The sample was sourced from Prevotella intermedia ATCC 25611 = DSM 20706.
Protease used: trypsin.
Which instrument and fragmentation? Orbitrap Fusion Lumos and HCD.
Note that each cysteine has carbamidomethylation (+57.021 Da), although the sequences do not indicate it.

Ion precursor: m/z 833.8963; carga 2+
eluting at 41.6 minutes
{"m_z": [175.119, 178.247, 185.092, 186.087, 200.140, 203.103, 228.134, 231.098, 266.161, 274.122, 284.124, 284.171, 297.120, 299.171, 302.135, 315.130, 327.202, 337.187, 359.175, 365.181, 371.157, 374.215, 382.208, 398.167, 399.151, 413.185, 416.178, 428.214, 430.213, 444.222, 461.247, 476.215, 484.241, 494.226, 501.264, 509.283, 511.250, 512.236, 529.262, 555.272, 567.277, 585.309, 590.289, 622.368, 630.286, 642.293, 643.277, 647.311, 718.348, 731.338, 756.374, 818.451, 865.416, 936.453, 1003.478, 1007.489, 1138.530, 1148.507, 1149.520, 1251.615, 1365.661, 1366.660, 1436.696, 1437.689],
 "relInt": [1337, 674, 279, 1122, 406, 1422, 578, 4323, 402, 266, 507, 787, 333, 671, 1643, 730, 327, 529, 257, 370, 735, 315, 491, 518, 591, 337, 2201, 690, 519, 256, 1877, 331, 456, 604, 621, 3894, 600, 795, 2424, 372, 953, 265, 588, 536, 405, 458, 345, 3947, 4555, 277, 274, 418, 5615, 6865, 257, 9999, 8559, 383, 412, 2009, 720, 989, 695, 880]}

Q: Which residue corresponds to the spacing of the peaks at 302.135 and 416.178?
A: Gap: 114.043 | Match: asparagine (N) | Residue mass: 114.043

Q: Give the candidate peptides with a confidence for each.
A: TEANLMAAFAGESQAR
Chance of being right: 99%

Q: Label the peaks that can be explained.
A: 175.119 y1 | 186.087 internal-AN | 200.140 internal-NL-CO | 203.103 a2 | 228.134 internal-NL | 231.098 b2 | 274.122 internal-MAA | 284.124 b3-H2O | 297.120 internal-EAN-H2O | 299.171 internal-ANL | 302.135 b3 | 315.130 internal-EAN | 359.175 internal-NLM | 374.215 y3 | 398.167 b4-H2O | 399.151 b4-NH3 | 416.178 b4 | 428.214 internal-EANL | 430.213 internal-ANLM | 444.222 y4-NH3 | 461.247 y4 | 501.264 a5 | 511.250 b5-H2O | 512.236 b5-NH3 | 529.262 b5 | 590.289 y5 | 630.286 y6-NH3 | 642.293 b6-H2O | 643.277 b6-NH3 | 647.311 y6 | 718.348 y7 | 731.338 b7 | 865.416 y8 | 936.453 y9 | 1007.489 y10 | 1138.530 y11 | 1251.615 y12 | 1365.661 y13 | 1366.660 y13+i | 1436.696 y14 | 1437.689 y14+i

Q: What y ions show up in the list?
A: y1, y3, y4, y5, y6, y7, y8, y9, y10, y11, y12, y13 and y14.